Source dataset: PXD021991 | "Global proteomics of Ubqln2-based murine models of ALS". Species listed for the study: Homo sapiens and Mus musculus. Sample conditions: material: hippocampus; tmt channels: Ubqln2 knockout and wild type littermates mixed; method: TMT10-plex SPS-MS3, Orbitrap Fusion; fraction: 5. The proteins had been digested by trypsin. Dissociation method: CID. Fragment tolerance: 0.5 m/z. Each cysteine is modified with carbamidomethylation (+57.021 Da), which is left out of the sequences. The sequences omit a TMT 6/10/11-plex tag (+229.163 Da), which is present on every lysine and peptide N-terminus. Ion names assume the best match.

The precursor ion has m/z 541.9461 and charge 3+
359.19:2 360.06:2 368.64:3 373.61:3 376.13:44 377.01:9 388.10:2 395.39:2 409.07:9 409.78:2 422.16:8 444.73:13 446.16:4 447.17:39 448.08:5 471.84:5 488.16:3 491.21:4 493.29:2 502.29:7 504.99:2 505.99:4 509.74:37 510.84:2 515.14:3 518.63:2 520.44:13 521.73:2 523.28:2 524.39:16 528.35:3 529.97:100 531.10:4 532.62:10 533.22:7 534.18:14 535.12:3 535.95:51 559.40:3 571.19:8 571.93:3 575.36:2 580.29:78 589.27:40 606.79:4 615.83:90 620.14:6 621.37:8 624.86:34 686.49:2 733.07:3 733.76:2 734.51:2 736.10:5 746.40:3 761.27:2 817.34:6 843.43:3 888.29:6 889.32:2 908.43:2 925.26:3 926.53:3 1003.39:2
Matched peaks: 376.13 y(1) +K; 447.17 y(2) +A; 534.18 y(3) +S; 621.37 y(4) +S; 446.16 b(2) +SE; 817.34 b(6); 409.07 b(6)^2; 888.29 b(7) +A; 444.73 b(7)^2; 1003.39 b(8) +D; 589.27 b(10)^2 +SS; 624.86 b(11)^2 +A; 580.29 b(10)-H2O^2; 615.83 b(11)-H2O^2; 535.95 p-H2O^3; 377.01 y(1)+i; 448.08 y(2)+i; 535.12 y(3)+i; 889.32 b(7)+i
Peptide call: SEANDAADSSAK
Estimated confidence: 99%
Close rivals: n/a
Mods: only the fixed ones | Elemental formula: C60[13C]8H112N16[15N]2O27 | Theoretical neutral mass: 1622.8153 Da | Mass error: +0.7 ppm | Explained intensity: 59% | Bond coverage: 7 of 11 | Protein's organism: Mus musculus | Measured neutral mass: 1622.816 Da | Order not shown by the fragments: S1-E2, A3-A6